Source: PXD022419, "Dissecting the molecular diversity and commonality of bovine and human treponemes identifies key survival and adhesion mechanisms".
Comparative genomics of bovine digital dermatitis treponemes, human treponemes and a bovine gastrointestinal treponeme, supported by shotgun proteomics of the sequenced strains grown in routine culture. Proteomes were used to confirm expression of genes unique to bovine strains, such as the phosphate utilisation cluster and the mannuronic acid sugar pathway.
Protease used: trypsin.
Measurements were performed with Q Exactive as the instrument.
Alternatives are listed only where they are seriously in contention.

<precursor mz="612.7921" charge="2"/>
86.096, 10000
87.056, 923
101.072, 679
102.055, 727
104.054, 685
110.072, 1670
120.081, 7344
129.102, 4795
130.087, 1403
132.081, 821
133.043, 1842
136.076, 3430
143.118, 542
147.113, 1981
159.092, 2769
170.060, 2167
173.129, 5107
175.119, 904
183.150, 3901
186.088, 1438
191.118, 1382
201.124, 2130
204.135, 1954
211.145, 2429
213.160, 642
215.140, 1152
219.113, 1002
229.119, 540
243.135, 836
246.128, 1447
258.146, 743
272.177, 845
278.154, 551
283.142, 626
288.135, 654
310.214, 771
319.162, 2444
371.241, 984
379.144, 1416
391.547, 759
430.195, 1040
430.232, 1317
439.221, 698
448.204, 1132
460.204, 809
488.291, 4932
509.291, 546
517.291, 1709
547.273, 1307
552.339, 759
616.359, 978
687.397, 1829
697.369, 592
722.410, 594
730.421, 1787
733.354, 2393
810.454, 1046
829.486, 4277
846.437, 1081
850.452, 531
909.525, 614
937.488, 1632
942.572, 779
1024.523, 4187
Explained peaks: 86.096 imm(L/I) | 120.081 imm(F) | 129.102 y1-H2O | 159.092 imm(W) | 319.162 y3 | 733.354 y6 | 147.113 y1 | 204.135 y2 | 133.043 imm(C(cam)) | 379.144 b3 | 130.087 y1-NH3 | 191.118 a2 | 547.273 y5 | 448.204 y4 | 846.437 y7 | 430.195 y4-H2O | 219.113 b2 | 460.204 int C[+57.0215]LW | 102.055 imm(E)
Possible identities: {"FAC[+57.0215]LWVEDGK": "almost certain, 99%"}
Formula: C56H81N13O16S | Monoisotopic mass: 1223.5645 Da | Share of listed intensity explained: 41% | Observed mass: 1223.570 Da